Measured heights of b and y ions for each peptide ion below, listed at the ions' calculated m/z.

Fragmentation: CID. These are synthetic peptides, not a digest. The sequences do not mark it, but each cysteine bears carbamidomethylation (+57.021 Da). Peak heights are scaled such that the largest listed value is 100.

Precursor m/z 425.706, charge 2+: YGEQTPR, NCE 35
ion 501.278: 100 "y4"; ion 272.172: 88 "y2"; ion 373.219: 82 "y3"; ion 687.342: 80 "y6"; ion 630.321: 65 "y5"; ion 221.092: 61 "b2"; ion 350.135: 53 "b3"; ion 478.193: 32 "b4";
ion 315.664: 16 "y5 2+"; ion 579.241: 14 "b5"; ion 175.119: 6 "y1"; ion 344.175: 2 "y6 2+"; ion 251.143: 1 "y4 2+"

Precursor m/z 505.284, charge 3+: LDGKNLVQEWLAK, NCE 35
ion 774.414: 100 "y6"; ion 643.367: 84 "y11 2+"; ion 646.356: 57 "y5"; ion 700.880: 57 "y12 2+"; ion 370.719: 52 "b7 2+"; ion 387.711: 36 "y6 2+"; ion 641.362: 28 "b6"; ion 434.748: 26 "b8 2+";
ion 493.787: 25 "y8 2+"; ion 740.430: 25 "b7"; ion 437.245: 24 "y7 2+"; ion 229.118: 21 "b2"; ion 517.313: 19 "y4"; ion 528.278: 12 "b5"; ion 218.150: 11 "y2"; ion 648.851: 11 "b11 2+";
ion 684.370: 10 "b12 2+"; ion 331.234: 6 "y3"; ion 873.483: 6 "y7"; ion 592.309: 5 "b10 2+"; ion 321.184: 4 "b6 2+"; ion 614.856: 4 "y10 2+"; ion 868.489: 3 "b8"; ion 147.113: 2 "y1";
ion 264.642: 2 "b5 2+"; ion 286.140: 2 "b3"; ion 323.682: 2 "y5 2+"; ion 414.235: 2 "b4"; ion 499.269: 2 "b9 2+"; ion 986.567: 2 "y8"

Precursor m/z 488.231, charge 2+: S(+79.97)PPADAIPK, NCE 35
ion 244.166: 100 "y2"; ion 356.205: 38 "y7 2+"; ion 711.404: 29 "y7"; ion 732.296: 25 "b7"; ion 357.250: 17 "y3"; ion 428.287: 11 "y4"; ion 404.732: 10 "y8 2+"; ion 614.351: 10 "y6";
ion 362.111: 8 "b3"; ion 543.314: 8 "y5"; ion 265.058: 7 "b2"; ion 433.148: 6 "b4"; ion 548.175: 5 "b5"; ion 619.212: 5 "b6"; ion 829.349: 5 "b8"; ion 147.113: 4 "y1";
ion 272.160: 2 "y5 2+"; ion 307.679: 1 "y6 2+"

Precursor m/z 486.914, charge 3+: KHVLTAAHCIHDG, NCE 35
ion 665.820: 100 "y12 2+"; ion 478.314: 33 "b4"; ion 597.290: 11 "y11 2+"; ion 601.240: 10 "y5"; ion 547.756: 8 "y10 2+"; ion 634.838: 6 "b11 2+"; ion 369.653: 5 "y6 2+"; ion 405.172: 4 "y7 2+";
ion 429.751: 4 "b8 2+"; ion 328.125: 3 "y3"; ion 441.209: 3 "y4"; ion 566.308: 3 "b10 2+"; ion 738.299: 3 "y6"; ion 1094.505: 3 "y10"; ion 440.690: 2 "y8 2+"; ion 579.361: 2 "b5";
ion 191.066: 1 "y2"; ion 509.766: 1 "b9 2+"; ion 650.398: 1 "b6"; ion 721.436: 1 "b7"; ion 809.336: 1 "y7"; ion 981.421: 1 "y9"

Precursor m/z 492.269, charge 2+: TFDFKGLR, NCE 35
ion 735.415: 100 "y6"; ion 368.211: 50 "y6 2+"; ion 620.388: 48 "y5"; ion 345.224: 36 "y3"; ion 364.150: 34 "b3"; ion 441.745: 28 "y7 2+"; ion 473.319: 26 "y4"; ion 249.123: 18 "b2";
ion 310.698: 15 "y5 2+"; ion 175.119: 4 "y1"; ion 511.219: 4 "b4"; ion 809.419: 4 "b7"; ion 288.203: 2 "y2"; ion 639.314: 1 "b5"; ion 882.483: 1 "y7"

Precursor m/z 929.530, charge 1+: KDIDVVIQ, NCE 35
ion 783.461: 100 "b7"; ion 670.377: 54 "b6"; ion 571.309: 21 "b5"; ion 472.240: 8 "b4"; ion 357.213: 5 "b3"; ion 801.435: 2 "y7"

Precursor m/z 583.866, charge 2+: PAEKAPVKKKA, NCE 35
ion 539.343: 100 "b10 2+"; ion 949.583: 34 "b9"; ion 670.461: 33 "y6"; ion 741.498: 31 "y7"; ion 475.295: 23 "b9 2+"; ion 497.272: 19 "b5"; ion 426.235: 16 "b4"; ion 821.488: 16 "b8";
ion 298.140: 14 "b3"; ion 218.150: 10 "y2"; ion 346.245: 9 "y3"; ion 869.593: 8 "y8"; ion 499.821: 7 "y9 2+"; ion 474.340: 6 "y4"; ion 693.393: 6 "b7"; ion 535.340: 5 "y10 2+";
ion 998.636: 5 "y9"; ion 347.200: 3 "b7 2+"; ion 435.300: 2 "y8 2+"; ion 1069.673: 1 "y10"

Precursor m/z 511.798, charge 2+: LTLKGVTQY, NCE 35
ion 841.514: 100 "b8"; ion 421.261: 43 "b8 2+"; ion 612.408: 43 "b6"; ion 808.456: 43 "y7"; ion 182.081: 41 "y1"; ion 411.187: 32 "y3"; ion 713.456: 32 "b7"; ion 310.140: 25 "y2";
ion 215.139: 18 "b2"; ion 695.372: 16 "y6"; ion 456.318: 14 "b4"; ion 567.277: 14 "y5"; ion 357.231: 5 "b7 2+"; ion 404.732: 5 "y7 2+"; ion 455.256: 5 "y8 2+"; ion 909.504: 5 "y8"

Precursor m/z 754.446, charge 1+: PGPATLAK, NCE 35
ion 608.340: 100 "b7"; ion 600.372: 78 "y6"; ion 323.171: 65 "b4"; ion 537.303: 63 "b6"; ion 432.282: 28 "y4"; ion 424.219: 24 "b5"; ion 657.393: 22 "y7"; ion 252.134: 15 "b3";
ion 331.234: 5 "y3"; ion 503.319: 3 "y5"

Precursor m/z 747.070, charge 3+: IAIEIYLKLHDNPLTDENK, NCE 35
ion 971.499: 100 "y16 2+"; ion 850.436: 90 "y14 2+"; ion 1028.042: 90 "y17 2+"; ion 906.978: 78 "y15 2+"; ion 655.379: 62 "b11 2+"; ion 930.453: 42 "y8"; ion 712.362: 40 "y12 2+"; ion 816.410: 32 "y7";
ion 925.507: 32 "b16 2+"; ion 1063.560: 29 "y18 2+"; ion 990.028: 26 "b17 2+"; ion 703.403: 25 "b6"; ion 768.904: 24 "y13 2+"; ion 817.469: 24 "b14 2+"; ion 427.255: 19 "b4"; ion 591.773: 19 "y10 2+";
ion 648.315: 19 "y11 2+"; ion 1045.480: 17 "y9"; ion 1047.049: 17 "b18 2+"; ion 606.273: 16 "y5"; ion 719.357: 14 "y6"; ion 390.198: 12 "y3"; ion 1057.666: 11 "b9"; ion 597.866: 10 "b10 2+";
ion 261.156: 9 "y2"; ion 505.225: 7 "y4"; ion 540.339: 7 "b5"; ion 760.927: 6 "b13 2+"; ion 1182.539: 6 "y10"; ion 253.116: 5 "y4 2+"; ion 298.213: 5 "b3"; ion 408.709: 4 "y7 2+";
ion 944.582: 4 "b8"; ion 1295.623: 4 "y11"; ion 867.993: 3 "b15 2+"; ion 1194.724: 3 "b10"; ion 1309.751: 3 "b11"; ion 1423.794: 3 "b12"; ion 465.730: 2 "y8 2+"; ion 523.243: 2 "y9 2+";
ion 529.336: 2 "b9 2+"

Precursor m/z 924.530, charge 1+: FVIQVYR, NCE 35
ion 488.287: 100 "b4"; ion 587.355: 87 "b5"; ion 678.393: 53 "y5"; ion 750.419: 35 "b6"; ion 565.309: 27 "y4"; ion 360.228: 25 "b3"; ion 777.462: 20 "y6"; ion 437.251: 18 "y3";
ion 338.182: 12 "y2"

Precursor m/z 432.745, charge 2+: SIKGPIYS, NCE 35
ion 380.224: 100 "b7 2+"; ion 596.377: 90 "b6"; ion 269.113: 69 "y2"; ion 759.440: 52 "b7"; ion 664.366: 51 "y6"; ion 201.123: 18 "b2"; ion 536.271: 14 "y5"; ion 329.218: 8 "b3";
ion 483.293: 7 "b5"; ion 386.240: 5 "b4"; ion 389.229: 5 "y7 2+"; ion 479.250: 5 "y4"; ion 382.197: 2 "y3"